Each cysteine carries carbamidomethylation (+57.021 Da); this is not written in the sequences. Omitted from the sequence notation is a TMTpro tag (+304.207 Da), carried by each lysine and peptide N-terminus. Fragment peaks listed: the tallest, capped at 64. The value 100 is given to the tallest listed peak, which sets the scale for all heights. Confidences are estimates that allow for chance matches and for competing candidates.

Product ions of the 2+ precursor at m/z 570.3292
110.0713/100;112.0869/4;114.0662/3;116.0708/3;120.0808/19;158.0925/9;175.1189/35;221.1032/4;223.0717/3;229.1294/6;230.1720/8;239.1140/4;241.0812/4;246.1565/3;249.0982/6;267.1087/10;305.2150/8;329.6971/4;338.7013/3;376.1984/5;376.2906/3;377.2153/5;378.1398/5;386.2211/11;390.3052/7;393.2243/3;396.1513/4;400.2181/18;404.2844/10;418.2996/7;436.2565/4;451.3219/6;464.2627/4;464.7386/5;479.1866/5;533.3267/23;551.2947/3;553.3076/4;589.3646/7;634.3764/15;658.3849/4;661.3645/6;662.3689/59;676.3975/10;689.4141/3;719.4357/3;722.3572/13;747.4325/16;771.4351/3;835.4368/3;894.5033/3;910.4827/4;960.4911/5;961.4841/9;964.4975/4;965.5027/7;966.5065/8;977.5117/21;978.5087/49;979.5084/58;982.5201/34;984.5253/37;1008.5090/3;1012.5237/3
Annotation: 175.1189 [y1 +R], 246.1565 [y2 +A], 393.2243 [y3 +F], 464.2627 [y4 +A], 551.2947 [y5 +S], 722.3572 [y7 +GN], 418.2996 [b1 +I], 589.3646 [b3 +GN], 676.3975 [b4 +S], 747.4325 [b5 +A], 894.5033 [b6 +F], 158.0925 [y1-NH3], 229.1294 [y2-NH3], 376.1984 [y3-NH3], 658.3849 [b4-H2O], 390.3052 [a1], 719.4357 [a5], 112.0869 [R-NH3 immonium], 120.0808 [F immonium], 305.2150 [tag ion]
Best match: IGNSAFAR
Estimated confidence: 99%
Modified residues: only the fixed ones | Chemical formula: C44[13C]7H83N13[15N]2O14 | Monoisotopic mass: 1138.6419 Da | Organism: Homo sapiens

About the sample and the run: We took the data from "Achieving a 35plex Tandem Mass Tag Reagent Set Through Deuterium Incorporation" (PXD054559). Organism(s): Homo sapiens. For digestion, trypsin was used. The experiment used HCD for fragmentation.